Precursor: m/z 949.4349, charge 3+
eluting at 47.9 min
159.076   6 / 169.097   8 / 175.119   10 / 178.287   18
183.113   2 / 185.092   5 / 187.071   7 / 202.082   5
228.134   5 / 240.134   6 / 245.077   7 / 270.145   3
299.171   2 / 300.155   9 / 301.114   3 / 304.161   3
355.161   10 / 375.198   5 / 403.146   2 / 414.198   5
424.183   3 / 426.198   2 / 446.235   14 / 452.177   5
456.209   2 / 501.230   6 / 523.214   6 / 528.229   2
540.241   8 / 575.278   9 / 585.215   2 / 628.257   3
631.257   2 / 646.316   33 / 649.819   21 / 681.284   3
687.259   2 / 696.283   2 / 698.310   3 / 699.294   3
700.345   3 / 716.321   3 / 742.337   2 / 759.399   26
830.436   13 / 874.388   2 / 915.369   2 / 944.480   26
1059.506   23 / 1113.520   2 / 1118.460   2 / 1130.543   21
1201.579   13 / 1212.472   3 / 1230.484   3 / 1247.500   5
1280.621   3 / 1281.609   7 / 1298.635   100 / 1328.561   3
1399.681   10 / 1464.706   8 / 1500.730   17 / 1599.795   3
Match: DALNSGSAGTEDEVTTPAADNAIAEAAER 99%
Mods: none
Theoretical neutral mass: 2845.2850 Da
Mass error: -0.7 ppm
Matched intensity: 87%
Cleavages seen: 23 of 28
Species: Escherichia coli
Ion assignments:
1298.635,y13
646.316,y6
944.480,y9
759.399,y7
1059.506,y10
1130.543,y11
649.819,y13^2+
1500.730,y15
446.235,y4
1201.579,y12
830.436,y8
355.161,internal PAAD
1399.681,y14
175.119,y1
575.278,y5
300.155,b3
169.097,internal PA
540.241,b6-18
187.071,b2
245.077,internal ED
1281.609,y13-17
240.134,internal PAA
159.076,a2
501.230,b5
414.198,b4
1247.500,b13
202.082,internal NS
375.198,y3
228.134,internal LN
698.310,b8-18
716.321,b8
1328.561,b14-18
1230.484,b13-17
301.114,internal ADN
700.345,y14^2+
699.294,b8-17
304.161,y2
1599.795,y16
628.257,b7-17
270.145,internal TPA
1280.621,y13-18
874.388,b10
1118.460,b12
299.171,internal ALN
403.146,internal GTED
1113.520,y11-17

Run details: The sample was taken from Escherichia coli. Experimental condition: run type: fraction series; strain: K12; material: affinity pull-down eluate from cell lysate; genotype: SPA-tagged yacL; treatment: anti-FLAG pull-down, bait YacL; extract: sulfo-SDA crosslinked tryptic peptides, peptide size exclusion fraction; fraction: SEC fraction 08. Proteolysis was carried out with trypsin. Note that the instrument was Orbitrap Fusion Lumos.